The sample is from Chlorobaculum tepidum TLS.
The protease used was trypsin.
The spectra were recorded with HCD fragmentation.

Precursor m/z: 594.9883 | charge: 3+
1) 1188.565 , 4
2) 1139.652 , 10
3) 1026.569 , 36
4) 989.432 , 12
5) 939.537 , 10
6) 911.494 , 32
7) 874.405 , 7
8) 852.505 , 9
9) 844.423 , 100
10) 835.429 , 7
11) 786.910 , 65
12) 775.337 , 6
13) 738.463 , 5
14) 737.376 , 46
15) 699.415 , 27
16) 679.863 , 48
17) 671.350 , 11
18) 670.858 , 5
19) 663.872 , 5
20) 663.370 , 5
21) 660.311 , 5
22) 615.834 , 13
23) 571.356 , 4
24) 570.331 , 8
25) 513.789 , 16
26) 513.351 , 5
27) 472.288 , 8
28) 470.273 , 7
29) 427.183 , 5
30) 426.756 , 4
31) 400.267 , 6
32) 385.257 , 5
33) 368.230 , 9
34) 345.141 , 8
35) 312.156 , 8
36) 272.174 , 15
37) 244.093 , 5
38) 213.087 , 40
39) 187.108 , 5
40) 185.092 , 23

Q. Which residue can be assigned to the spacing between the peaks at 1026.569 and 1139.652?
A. The step is 113.083; leucine or isoleucine (L/I) has residue mass 113.084 and matches it.

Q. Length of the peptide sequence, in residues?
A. A total of 16 residues.

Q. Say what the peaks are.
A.
272.17 → y2 +PR
400.27 → y3 +K
513.35 → y4 +L
738.46 → y6 +PQ
852.51 → y8 +GG
426.76 → y8^2
939.54 → y9 +S
470.27 → y9^2
1026.57 → y10 +S
513.79 → y10^2
1139.65 → y11 +I
570.33 → y11^2
663.37 → y12^2 +W
835.43 → y15^2 +SEQ
844.42 → b7
312.16 → b3-H2O
345.14 → internal SEQ
663.87 → y12^2+i

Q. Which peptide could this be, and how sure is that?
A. ISEQWISSGGPQLKPR
Estimated confidence: 0.99

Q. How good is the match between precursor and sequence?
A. Theory gives m/z 594.9881; the error is then +0.4 ppm.